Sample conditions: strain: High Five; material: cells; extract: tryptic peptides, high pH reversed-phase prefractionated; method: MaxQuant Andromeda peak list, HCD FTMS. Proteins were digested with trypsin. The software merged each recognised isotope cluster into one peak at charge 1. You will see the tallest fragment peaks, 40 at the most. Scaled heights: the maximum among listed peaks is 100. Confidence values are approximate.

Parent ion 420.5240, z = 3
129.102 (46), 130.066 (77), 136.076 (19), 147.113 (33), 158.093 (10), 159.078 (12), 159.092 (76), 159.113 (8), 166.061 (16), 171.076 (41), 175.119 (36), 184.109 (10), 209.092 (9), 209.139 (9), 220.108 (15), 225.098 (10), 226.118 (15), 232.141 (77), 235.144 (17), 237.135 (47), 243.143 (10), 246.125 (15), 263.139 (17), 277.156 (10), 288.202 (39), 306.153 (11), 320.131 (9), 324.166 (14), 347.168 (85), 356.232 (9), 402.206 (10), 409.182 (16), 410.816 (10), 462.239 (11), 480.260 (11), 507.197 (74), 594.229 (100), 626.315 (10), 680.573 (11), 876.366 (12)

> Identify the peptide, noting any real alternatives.
1) VHSVGWSC[+57.0215]DGR (prob. 99%)

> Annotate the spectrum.
175.119 is y1+, 232.141 is y2+, 347.168 is y3+, 507.197 is y4+, 594.229 is y5+, 237.135 is b2+, 324.166 is b3+, 480.260 is b5+, 158.093 is y1-NH3+, 306.153 is b3-H2O+, 462.239 is b5-H2O+, 209.139 is a2+, 225.098 is internal-HS, 159.092 is immonium W